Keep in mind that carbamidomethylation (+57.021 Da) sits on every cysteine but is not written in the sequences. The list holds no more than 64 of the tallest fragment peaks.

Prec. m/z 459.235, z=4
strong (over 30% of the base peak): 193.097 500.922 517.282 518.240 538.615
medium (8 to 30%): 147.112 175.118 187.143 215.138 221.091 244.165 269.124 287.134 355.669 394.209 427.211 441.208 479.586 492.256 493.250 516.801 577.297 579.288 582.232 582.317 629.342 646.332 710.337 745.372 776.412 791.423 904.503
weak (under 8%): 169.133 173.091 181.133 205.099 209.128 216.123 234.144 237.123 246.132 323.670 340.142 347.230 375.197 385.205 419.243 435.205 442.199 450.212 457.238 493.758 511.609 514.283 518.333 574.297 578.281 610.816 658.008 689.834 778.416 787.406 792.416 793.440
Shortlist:
1) GYLMRVEFKKM(ox)MER - fair
2) GYLMRVEFKKMM(ox)ER - speculative
Too few site-determining ions to place the modification firmly.
Ion assignments, taking the likeliest candidate: 175.118 y1 | 193.097 a2 | 221.091 b2 | 287.134 y2-NH3 | 323.670 y5-CH4SO²⁺ | 355.669 y5²⁺ | 435.205 y3 | 457.238 y10³⁺ | 493.250 y7²⁺ | 500.922 y11³⁺ | 518.240 y4-CH4SO | 538.615 y12³⁺ | 582.232 y4 | 646.332 y5-CH4SO | 710.337 y5

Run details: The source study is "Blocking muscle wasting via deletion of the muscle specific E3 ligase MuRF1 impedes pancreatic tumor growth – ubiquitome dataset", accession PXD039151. Sample origin: Mus musculus. The sample: material: tibialis anterior muscle (pooled); extract: diGly (K-ε-GG) ubiquitin remnant peptide enrichment. Enzyme used for proteolysis: trypsin. Fragmentation: HCD; instrument: Orbitrap Fusion Lumos.